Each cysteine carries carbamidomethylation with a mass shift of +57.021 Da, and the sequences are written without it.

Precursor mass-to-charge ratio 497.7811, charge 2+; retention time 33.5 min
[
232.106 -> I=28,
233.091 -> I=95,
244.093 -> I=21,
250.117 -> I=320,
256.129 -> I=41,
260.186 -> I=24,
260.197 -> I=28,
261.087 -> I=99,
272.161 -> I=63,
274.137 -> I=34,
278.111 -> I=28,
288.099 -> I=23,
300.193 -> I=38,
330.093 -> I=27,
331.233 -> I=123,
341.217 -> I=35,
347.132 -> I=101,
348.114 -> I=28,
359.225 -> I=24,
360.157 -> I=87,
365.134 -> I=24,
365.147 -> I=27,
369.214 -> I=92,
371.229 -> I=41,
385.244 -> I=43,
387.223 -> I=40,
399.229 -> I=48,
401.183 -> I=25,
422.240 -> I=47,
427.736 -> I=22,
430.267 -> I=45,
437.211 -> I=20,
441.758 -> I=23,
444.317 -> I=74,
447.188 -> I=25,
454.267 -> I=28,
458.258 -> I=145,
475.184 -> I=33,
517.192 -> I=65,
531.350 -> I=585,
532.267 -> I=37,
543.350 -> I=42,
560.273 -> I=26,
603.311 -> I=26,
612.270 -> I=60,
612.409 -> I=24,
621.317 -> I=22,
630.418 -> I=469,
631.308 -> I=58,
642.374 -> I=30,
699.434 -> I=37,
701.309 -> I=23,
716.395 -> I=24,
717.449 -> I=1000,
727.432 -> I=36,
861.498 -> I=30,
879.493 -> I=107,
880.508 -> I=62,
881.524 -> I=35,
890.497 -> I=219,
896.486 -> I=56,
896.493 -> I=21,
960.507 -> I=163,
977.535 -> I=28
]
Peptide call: NYSVSLALK - 99%
Monoisotopic mass: 993.5495 Da
Backbone bonds with an ion: 7 of 8
Neutral mass: 993.548 Da
Annotated peaks: 717.449 -> y7, 531.350 -> y5, 630.418 -> y6, 250.117 -> a2, 331.233 -> y3, 347.132 -> b3-18, 261.087 -> b2-17, 444.317 -> y4, 272.161 -> int SLA, 880.508 -> y8, 385.244 -> int SLAL, 256.129 -> int SVS-18, 371.229 -> int VSLA, 387.223 -> int SVSL, 300.193 -> int VSL, 699.434 -> y7-18, 274.137 -> int SVS, 260.197 -> y2, 278.111 -> b2, 348.114 -> b3-17, 365.147 -> b3, 447.188 -> b4-17, 359.225 -> y7^2+, 612.409 -> y6-18

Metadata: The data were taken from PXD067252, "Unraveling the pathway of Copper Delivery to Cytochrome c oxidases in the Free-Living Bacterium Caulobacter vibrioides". The analysed material came from Caulobacter vibrioides NA1000. Sample conditions: strain: NA1000; material: whole cells. The proteins were cleaved with trypsin. Note that the instrument was timsTOF Pro.